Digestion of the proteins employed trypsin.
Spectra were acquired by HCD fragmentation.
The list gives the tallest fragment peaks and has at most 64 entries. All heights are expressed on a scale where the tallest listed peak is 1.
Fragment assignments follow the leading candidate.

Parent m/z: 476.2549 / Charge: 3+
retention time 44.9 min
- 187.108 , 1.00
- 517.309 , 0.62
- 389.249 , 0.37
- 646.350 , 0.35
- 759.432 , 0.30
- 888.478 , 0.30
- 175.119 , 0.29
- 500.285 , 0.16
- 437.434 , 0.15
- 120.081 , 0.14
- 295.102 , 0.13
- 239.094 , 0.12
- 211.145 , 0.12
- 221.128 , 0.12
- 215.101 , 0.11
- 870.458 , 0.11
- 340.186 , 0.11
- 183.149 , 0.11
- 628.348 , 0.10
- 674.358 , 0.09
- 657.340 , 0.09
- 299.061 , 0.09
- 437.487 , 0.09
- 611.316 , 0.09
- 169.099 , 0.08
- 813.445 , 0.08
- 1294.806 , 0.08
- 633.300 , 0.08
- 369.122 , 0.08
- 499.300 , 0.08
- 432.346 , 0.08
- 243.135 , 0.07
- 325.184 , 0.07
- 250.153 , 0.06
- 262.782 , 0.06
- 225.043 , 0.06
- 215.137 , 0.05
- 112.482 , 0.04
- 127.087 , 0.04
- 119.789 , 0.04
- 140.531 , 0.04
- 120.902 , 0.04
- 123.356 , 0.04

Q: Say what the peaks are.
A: y1 at 175.119 | internal PL-CO at 183.149 | a2 at 187.108 | internal PL at 211.145 | b2 at 215.101 | internal TI at 215.137 | internal LE at 243.135 | y4-H2O 2+ at 250.153 | internal NPL at 325.184 | internal PLE at 340.186 | y3 at 389.249 | y4-H2O at 499.300 | y4-NH3 at 500.285 | y4 at 517.309 | y5-H2O at 628.348 | y5 at 646.350 | y6 at 759.432 | y7-H2O at 870.458 | y7 at 888.478

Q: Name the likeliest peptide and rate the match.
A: DVNPLELEQTIR
Probability correct: 0.99

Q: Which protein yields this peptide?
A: Dynein axonemal intermediate chain 2 (DNAI2, Q9GZS0), residues 84 to 95.

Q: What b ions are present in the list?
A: b2.

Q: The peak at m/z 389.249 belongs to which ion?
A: The m/z 389.249 peak is y3, meaning the last 3 residues (TIR), charge 1+.